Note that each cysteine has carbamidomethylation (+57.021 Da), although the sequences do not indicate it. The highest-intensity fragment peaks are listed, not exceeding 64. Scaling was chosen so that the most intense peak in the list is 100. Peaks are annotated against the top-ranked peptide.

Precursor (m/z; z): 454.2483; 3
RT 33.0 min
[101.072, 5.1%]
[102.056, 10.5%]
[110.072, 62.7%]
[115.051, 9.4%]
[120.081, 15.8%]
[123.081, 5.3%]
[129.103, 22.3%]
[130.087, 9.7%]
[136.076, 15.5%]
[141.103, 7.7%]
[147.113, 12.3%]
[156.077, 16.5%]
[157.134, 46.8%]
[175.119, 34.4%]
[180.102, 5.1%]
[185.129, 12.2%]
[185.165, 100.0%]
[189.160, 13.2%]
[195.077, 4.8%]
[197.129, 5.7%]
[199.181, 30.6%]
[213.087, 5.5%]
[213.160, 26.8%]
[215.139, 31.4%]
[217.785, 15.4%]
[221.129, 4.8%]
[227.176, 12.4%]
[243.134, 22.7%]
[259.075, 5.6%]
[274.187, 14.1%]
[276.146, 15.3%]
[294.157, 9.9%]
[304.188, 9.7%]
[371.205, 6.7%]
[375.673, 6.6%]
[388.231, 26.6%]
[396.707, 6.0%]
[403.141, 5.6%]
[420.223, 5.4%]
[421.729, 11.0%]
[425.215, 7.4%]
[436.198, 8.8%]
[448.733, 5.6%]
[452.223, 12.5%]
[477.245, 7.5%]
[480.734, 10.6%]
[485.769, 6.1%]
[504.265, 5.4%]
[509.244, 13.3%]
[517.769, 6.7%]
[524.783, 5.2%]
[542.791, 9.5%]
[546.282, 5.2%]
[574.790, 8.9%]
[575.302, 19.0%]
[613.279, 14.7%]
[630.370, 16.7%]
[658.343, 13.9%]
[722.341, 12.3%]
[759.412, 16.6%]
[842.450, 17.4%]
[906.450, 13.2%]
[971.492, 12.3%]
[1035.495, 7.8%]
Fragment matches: y1+ (175.119), y2+ (274.187), y3+ (388.231), y4+ (630.370), y5+ (759.412), y6+ (906.450), y7+ (1035.495), y8++ (574.790), b2+ (213.160), y3-NH3+ (371.205), y6-CH4SO+ (842.450), y7-CH4SO+ (971.492), y7-H2O++ (509.244), y8-CH4SO++ (542.791), a2+ (185.165), imm. E (102.056)
Best candidate: VLLEM(ox)EK(gg)NVR, very strong, 99%
Mods: oxidation on M5 and a diglycine remnant of ubiquitin on K7 | Molecular formula: C57H101N17O19S | Intensity explained: 35% | Cleavages seen: 8 of 9 | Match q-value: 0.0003 | Measured neutral mass: 1359.723 Da | Order taken from the database: V1-L2

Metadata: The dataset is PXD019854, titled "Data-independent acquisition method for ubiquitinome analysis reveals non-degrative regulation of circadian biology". Sample species: Homo sapiens. Sample conditions: strain: U2OS; material: cells; treatment: MG132 (proteasome inhibitor); dose: 10 µM; time: 4 h; medium: DMEM with 10% fetal bovine serum; extract: diGly (K-ε-GG) antibody enrichment; fraction: pool P2. The proteins were cleaved with trypsin. Instrument used: Q Exactive. Fragmentation used: HCD.